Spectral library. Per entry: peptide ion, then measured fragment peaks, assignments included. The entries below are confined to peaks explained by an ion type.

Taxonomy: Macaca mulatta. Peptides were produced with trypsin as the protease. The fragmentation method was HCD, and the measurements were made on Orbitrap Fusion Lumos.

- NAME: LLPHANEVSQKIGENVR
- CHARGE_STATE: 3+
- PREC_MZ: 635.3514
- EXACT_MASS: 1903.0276
171.113 75 = internal IG
175.119 85 = y1
199.181 415 = a2
207.125 75 = internal PH-CO
227.176 145 = b2
235.119 526 = internal PH
344.196 55 = y6++
388.228 55 = y3
515.791 68 = y9++
527.612 355 = y14+++
549.245 166 = internal PHANE
559.962 1000 = y15+++
574.296 717 = y5
648.312 172 = internal PHANEV
686.864 144 = y12++
687.379 840 = y6
722.382 452 = y13++
775.409 108 = b7
790.913 285 = y14++
815.475 162 = y7
830.444 55 = y15-H2O++
830.926 70 = y15-NH3++
839.438 805 = y15++
943.539 66 = y8
1030.568 170 = y9
1129.636 64 = y10
1372.715 70 = y12
1443.746 93 = y13
Match confidence: confident

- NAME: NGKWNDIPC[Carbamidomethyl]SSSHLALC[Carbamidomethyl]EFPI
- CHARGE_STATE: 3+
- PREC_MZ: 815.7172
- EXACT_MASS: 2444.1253
229.155 1000 = y2
245.129 16 = internal FP
258.090 20 = internal PC[Carbamidomethyl]
282.156 15 = b3-H2O
283.141 38 = b3-NH3
290.082 33 = internal C[Carbamidomethyl]E
300.168 27 = b3
376.225 43 = y3
416.158 18 = internal WND
437.152 23 = internal C[Carbamidomethyl]EF
486.247 33 = b4
600.292 18 = b5
656.254 23 = internal PC[Carbamidomethyl]SSSH
698.296 36 = b6-NH3
715.320 81 = b6
742.328 19 = b13++
798.873 22 = b14++
811.379 53 = b7-NH3
828.406 112 = b7
834.393 41 = b15++
834.892 49 = b15++ isotope
882.429 21 = b16-NH3++
890.933 31 = b16++
925.450 19 = b8
970.940 24 = b17++
971.946 27 = y17-NH3++
1026.964 17 = b18-NH3++
1027.460 24 = b18-NH3++ isotope
1035.465 56 = b18++
1100.492 13 = b19-NH3++
1100.995 22 = b19-NH3++ isotope
1109.000 25 = b19++
1109.504 47 = b19++ isotope
1242.530 86 = b11-NH3
Match confidence: confident

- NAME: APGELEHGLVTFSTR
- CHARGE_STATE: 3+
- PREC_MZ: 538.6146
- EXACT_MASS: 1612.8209
141.102 287 = a2
155.082 42 = internal PG
169.097 129 = b2
175.118 73 = y1
201.123 48 = internal VT
284.124 86 = internal PGE
363.199 133 = y3
367.679 39 = b7++
396.188 63 = b8++
509.275 286 = y9++
510.268 313 = y4
514.936 816 = y14+++
515.271 887 = y14+++ isotope
526.249 69 = internal PGELE
611.316 704 = y5
630.341 92 = y11++
663.313 40 = internal PGELEH
685.859 36 = y12-H2O++
686.362 44 = y12-H2O++ isotope
694.864 98 = y12++
710.385 500 = y6
714.369 75 = y13-H2O++
723.375 1000 = y13++
734.352 68 = b7
771.901 305 = y14++
791.376 53 = b8
823.471 155 = y7
880.490 491 = y8
1017.554 184 = y9
1146.595 51 = y10
Match confidence: confident

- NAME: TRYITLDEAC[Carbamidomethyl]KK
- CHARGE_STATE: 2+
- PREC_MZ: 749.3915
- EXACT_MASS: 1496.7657
129.102 1000 = y1-H2O
130.086 118 = y1-NH3
133.043 146 = immonium C(cam)
147.113 267 = y1
232.075 60 = internal AC[Carbamidomethyl]
241.130 193 = b2-NH3
257.198 62 = y2-H2O
258.155 92 = b2
275.208 333 = y2
289.133 304 = internal C[Carbamidomethyl]K
404.194 78 = b3-NH3
421.219 48 = b3
435.240 238 = y3
506.279 229 = y4
534.305 121 = b4
617.312 67 = y5-H2O
635.326 294 = y5
740.386 237 = parent-H2O++
740.885 267 = parent-NH3++
863.464 821 = b7
964.489 192 = y8
992.506 500 = b8
1035.548 173 = a9
1063.544 766 = b9
1195.580 358 = a10
1223.576 834 = b10
1240.618 183 = y10
1351.672 392 = b11
Match confidence: confident

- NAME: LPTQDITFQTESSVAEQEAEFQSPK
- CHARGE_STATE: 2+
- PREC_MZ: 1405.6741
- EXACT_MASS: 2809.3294
199.108 136 = internal PT
244.166 432 = y2
309.155 119 = internal PTQ-H2O
327.167 301 = internal PTQ
331.198 475 = y3
440.255 174 = b4
442.194 706 = internal PTQD
459.260 155 = y4
527.285 144 = a5
537.267 202 = b5-H2O
555.279 1000 = b5
606.327 523 = y5
640.371 183 = a6
668.364 402 = b6
735.368 266 = y6
751.404 205 = b7-H2O
769.400 200 = b7
806.406 496 = y7
898.469 135 = b8-H2O
935.447 227 = y8
1044.542 288 = b9
1046.489 177 = y9-NH3
1063.507 297 = y9
1192.554 290 = y10
1263.588 687 = y11
1274.609 153 = b11
1362.648 237 = y12
1449.686 262 = y13
1536.717 462 = y14
1665.750 311 = y15
1766.803 540 = y16
1894.853 275 = y17
Match confidence: confident